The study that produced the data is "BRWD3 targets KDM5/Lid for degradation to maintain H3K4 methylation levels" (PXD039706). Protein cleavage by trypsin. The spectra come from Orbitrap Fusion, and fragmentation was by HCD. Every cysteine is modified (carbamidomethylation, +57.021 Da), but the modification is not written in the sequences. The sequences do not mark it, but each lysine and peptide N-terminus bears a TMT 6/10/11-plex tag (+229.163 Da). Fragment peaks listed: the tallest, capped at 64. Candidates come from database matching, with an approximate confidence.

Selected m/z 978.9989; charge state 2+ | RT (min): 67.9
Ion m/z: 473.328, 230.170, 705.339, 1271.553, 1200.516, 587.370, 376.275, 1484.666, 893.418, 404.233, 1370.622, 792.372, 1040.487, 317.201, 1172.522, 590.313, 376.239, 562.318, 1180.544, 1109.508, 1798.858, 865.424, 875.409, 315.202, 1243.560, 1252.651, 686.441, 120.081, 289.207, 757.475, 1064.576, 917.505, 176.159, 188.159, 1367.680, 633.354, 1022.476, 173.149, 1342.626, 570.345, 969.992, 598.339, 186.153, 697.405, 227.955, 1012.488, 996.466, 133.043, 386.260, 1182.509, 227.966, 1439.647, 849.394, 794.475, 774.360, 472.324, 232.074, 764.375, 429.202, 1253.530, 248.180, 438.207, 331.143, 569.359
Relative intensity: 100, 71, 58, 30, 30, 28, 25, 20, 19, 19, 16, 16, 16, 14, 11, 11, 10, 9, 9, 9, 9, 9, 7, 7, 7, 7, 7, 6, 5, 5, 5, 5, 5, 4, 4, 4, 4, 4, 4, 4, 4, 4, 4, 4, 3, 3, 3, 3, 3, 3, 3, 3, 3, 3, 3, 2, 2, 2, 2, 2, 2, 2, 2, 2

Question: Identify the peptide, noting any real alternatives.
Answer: SSWDSTFCAVNPK (0.99)

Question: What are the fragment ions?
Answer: 376.275 = y1 +K; 473.328 = y2 +P; 587.370 = y3 +N; 686.441 = y4 +V; 757.475 = y5 +A; 917.505 = y6 +C; 1064.576 = y7 +F; 1252.651 = y9 +ST; 1367.680 = y10 +D; 317.201 = b1 +S; 404.233 = b2 +S; 590.313 = b3 +W; 705.339 = b4 +D; 792.372 = b5 +S; 893.418 = b6 +T; 1040.487 = b7 +F; 1200.516 = b8 +C; 1271.553 = b9 +A; 1370.622 = b10 +V; 1484.666 = b11 +N; 569.359 = y3-H2O; 570.345 = y3-NH3; 774.360 = b5-H2O; 875.409 = b6-H2O; 1022.476 = b7-H2O; 1182.509 = b8-H2O; 289.207 = a1; 376.239 = a2; 562.318 = a3; 764.375 = a5; 865.424 = a6; 1012.488 = a7; 1172.522 = a8; 1243.560 = a9; 1342.626 = a10; 969.992 = prec-H2O++; 232.074 = internal CA; 331.143 = internal CAV; 120.081 = immonium F; 133.043 = immonium C(cam); 230.170 = cleaved tag

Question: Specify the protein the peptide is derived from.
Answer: Coronin (coro, A0A0B4KEJ7), residues 33 to 45.

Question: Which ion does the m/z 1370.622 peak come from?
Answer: Ion b10 is the peak at m/z 1370.622: the first 10 residues (SSWDSTFCAV), charge 1+.

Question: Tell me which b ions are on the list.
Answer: b1, b2, b3, b4, b5, b6, b7, b8, b9, b10 and b11.